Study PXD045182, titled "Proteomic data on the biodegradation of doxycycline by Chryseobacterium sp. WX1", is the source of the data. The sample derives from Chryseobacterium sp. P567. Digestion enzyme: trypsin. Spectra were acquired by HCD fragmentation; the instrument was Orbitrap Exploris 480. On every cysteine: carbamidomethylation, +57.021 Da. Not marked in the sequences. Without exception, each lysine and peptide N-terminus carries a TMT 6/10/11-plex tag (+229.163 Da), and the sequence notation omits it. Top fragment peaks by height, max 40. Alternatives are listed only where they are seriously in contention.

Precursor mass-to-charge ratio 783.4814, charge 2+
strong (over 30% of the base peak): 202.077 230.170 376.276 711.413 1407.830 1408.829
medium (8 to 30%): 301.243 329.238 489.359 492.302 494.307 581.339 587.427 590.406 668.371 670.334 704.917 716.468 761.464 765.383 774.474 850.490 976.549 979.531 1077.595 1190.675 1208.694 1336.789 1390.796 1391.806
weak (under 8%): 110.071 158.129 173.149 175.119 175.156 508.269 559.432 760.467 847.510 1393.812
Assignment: KEMETLK (0.99)
Mods: only the fixed ones | Elemental formula: C61[13C]12H127N12[15N]3O19S | Share of listed intensity explained: 37% | Bonds covered: 6 of 6 | Precursor neutral mass: 1564.948 Da
Fragment ions:
- whole tag, 230.17
- y1, 376.28
- b1, 587.43
- b2, 716.47
- b4, 976.55
- y3, 590.41
- y5, 850.49
- y6, 979.53
- b6, 1190.68
- p-H2O 2+, 774.47
- b5, 1077.60
- y2, 489.36
- a1, 559.43
- b3, 847.51